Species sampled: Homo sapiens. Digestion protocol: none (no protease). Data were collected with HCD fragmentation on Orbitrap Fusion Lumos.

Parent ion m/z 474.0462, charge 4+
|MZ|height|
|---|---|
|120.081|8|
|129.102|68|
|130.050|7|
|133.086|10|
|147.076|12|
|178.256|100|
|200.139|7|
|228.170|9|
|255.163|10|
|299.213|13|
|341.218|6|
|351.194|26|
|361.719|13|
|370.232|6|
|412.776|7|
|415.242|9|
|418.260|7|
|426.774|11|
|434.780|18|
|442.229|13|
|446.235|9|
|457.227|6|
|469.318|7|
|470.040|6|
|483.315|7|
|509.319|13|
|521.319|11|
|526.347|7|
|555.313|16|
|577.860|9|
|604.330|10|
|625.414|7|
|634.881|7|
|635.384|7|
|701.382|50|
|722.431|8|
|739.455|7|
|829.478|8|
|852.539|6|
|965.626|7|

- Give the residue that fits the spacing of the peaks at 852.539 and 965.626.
  The separation is 113.087, consistent with leucine or isoleucine (L/I) at residue mass 113.084.

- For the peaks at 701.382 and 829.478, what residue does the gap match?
  Difference 128.096, in line with lysine (K) (residue mass 128.095).

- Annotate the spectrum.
  y6: 701.38
y6++: 351.19
internal PSEKI: 555.31
b4-NH3: 509.32
internal KPSE: 442.23
b6-NH3++: 361.72
y1: 147.08
b7++: 426.77
y9++: 521.32
y5: 604.33
b4-NH3++: 255.16
y10++: 577.86
internal VK: 228.17
y7++: 415.24
b6-NH3: 722.43
y7: 829.48
b4: 526.35
b6: 739.46
b8++: 483.32
y11++ M+1: 635.38
y11++: 634.88
b7-NH3++: 418.26
b8: 965.63
y1-NH3: 130.05
b5: 625.41
internal LQV: 341.22
b7: 852.54
b6++: 370.23

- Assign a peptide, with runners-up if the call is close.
  KRLQVNLLVKPSEKIQ
ID confidence: almost certain